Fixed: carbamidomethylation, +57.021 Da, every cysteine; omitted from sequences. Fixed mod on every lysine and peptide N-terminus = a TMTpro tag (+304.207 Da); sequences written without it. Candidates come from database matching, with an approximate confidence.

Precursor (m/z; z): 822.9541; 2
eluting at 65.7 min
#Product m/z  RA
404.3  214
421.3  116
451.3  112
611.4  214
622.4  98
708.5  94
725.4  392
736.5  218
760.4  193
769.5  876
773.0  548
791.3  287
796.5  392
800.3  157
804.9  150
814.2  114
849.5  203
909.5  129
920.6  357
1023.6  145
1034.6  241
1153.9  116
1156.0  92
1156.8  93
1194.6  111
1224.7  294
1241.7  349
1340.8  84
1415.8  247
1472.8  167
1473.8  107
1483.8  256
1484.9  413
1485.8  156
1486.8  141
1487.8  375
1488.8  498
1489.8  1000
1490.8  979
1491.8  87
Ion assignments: 451.3: y1, 611.4: y2, 725.4: y3, 796.5: y4, 909.5: y5, 1023.6: y6, 1241.7: y7, 404.3: b1, 622.4: b2, 736.5: b3, 849.5: b4, 920.6: b5, 1034.6: b6, 1194.6: b7, 1224.7: y7-17, 708.5: a3, 814.2: precursor-18^2+
Proposed peptides:
1) VW(diox)NLANCK (0.90)
Formula: C60[13C]14H119N15[15N]4O20S
Explained intensity: 34%
Bond coverage: 7 of 7
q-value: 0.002
Source protein: Small ribosomal subunit protein RACK1 (RACK1, P63244)
Protein positions: 176-183
Species: Homo sapiens
Precursor neutral mass: 1643.894 Da
Order not fixed by the main ion series: none

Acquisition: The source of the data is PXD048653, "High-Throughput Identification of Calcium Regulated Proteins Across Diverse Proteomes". In terms of species, the sample is from Homo sapiens. Conditions of this sample: strain: HEK293T; material: cell lysate, soluble fraction after heating; treatment: thermal gradient 42-62 °C (PISA); fraction: 3. Peptides were produced with trypsin as the protease. Peptides were fragmented with CID and the spectra were recorded on Orbitrap Eclipse. Fragment tolerance: 0.5 m/z.